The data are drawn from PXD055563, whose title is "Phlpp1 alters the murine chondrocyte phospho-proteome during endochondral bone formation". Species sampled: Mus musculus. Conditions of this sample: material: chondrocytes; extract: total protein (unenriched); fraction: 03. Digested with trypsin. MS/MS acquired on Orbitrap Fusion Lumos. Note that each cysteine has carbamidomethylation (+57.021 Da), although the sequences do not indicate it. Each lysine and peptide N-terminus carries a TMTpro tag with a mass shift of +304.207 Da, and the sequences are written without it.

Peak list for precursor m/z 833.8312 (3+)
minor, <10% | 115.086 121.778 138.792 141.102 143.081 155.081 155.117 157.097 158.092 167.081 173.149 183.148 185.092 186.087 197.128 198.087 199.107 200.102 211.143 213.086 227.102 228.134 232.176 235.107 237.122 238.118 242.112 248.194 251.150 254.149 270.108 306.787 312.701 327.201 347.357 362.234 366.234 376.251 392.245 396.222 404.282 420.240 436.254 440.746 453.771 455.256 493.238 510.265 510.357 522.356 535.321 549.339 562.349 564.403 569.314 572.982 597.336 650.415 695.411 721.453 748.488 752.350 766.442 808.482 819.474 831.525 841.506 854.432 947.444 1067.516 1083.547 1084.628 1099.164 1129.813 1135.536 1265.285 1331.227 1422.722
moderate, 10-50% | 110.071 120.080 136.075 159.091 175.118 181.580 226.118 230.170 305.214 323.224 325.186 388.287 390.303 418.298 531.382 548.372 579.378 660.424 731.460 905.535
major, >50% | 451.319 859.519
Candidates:
- LLEAQPQVANLLPSAAQK: secure, 99%
Modified residues: only the fixed ones
Elemental formula: C100[13C]14H193N25[15N]4O32
Precursor mass error: +0.0 ppm
Explained intensity: 46%
Bond coverage: 12 of 17
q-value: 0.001
From protein: EH domain-binding protein 1 (Ehbp1, Q69ZW3)
Position in protein: 957-974
Order not fixed by the main ion series: P6-Q7, V8-L12
Fragment ions:
tag ion 305.214
int. PQV 325.186
a1 390.303
int. PQVA 396.222
b1 418.298
y1 451.319
int. PQVAN 510.265
b2 531.382
y2-NH3 562.349
y2 579.378
y3 650.415
b3 660.424
y4 721.453
b4 731.460
y5 808.482
a5 831.525
b5-H2O 841.506
b5 859.519
y6 905.535
b7 1084.628